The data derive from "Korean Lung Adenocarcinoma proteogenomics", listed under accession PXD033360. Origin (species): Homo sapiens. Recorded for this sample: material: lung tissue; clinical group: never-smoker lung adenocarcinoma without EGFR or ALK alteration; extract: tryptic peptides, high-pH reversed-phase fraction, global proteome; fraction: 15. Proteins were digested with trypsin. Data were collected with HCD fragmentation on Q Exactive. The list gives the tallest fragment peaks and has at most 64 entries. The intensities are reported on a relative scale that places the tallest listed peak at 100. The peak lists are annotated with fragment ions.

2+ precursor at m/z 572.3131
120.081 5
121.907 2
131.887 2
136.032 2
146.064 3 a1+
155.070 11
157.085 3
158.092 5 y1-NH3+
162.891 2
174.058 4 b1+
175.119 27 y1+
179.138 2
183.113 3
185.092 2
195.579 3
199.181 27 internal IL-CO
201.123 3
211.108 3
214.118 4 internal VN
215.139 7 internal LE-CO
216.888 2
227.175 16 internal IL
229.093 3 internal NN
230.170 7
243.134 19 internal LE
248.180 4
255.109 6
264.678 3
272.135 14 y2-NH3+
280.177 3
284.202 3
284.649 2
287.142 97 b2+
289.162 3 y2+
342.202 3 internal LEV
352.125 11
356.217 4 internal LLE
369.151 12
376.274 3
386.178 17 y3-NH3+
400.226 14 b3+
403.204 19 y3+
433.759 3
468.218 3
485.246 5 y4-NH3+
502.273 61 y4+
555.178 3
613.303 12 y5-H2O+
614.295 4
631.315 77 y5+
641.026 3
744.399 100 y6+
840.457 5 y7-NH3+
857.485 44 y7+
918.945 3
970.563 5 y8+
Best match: (ac)-MILLEVNNR
How sure: very strong
Alternatives: none found
Elemental formula: C49H86N14O15S
Theoretical neutral mass: 1142.6118 Da
Matched intensity: 84%
Cleavages seen: 8 of 8
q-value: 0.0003